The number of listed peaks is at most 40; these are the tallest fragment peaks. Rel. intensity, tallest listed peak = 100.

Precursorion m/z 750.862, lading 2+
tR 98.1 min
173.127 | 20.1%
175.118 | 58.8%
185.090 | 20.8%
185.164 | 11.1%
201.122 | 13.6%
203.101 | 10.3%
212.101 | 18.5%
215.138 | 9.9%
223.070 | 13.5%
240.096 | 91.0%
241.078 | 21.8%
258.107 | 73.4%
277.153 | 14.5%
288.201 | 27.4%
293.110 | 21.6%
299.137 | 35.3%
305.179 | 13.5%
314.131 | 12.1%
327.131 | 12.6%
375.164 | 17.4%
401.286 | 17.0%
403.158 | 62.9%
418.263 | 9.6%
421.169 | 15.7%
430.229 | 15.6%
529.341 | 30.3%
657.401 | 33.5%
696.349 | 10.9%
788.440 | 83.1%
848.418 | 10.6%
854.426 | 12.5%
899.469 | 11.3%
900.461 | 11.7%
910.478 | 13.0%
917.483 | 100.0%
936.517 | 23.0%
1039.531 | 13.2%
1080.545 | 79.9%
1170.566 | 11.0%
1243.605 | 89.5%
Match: EQYYEMQQILR
Probability: 0.99
Chemical formula: C66H101N17O21S
Share of listed intensity explained: 75%
Bonds covered: 9 of 10
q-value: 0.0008
Observed mass: 1499.709 Da
Assigned peaks:
y1	175.12
b2-H2O	240.10
b2-NH3	241.08
b2	258.11
y2	288.20
int(YE)	293.11
int(YY-CO)	299.14
int(YY)	327.13
y3	401.29
b3-H2O	403.16
b3	421.17
y4	529.34
y5	657.40
y6	788.44
y7-H2O	899.47
y7-NH3	900.46
y7	917.48
y8	1080.55
y9	1243.61

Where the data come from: enzyme=trypsin. MS/MS acquired on Q Exactive.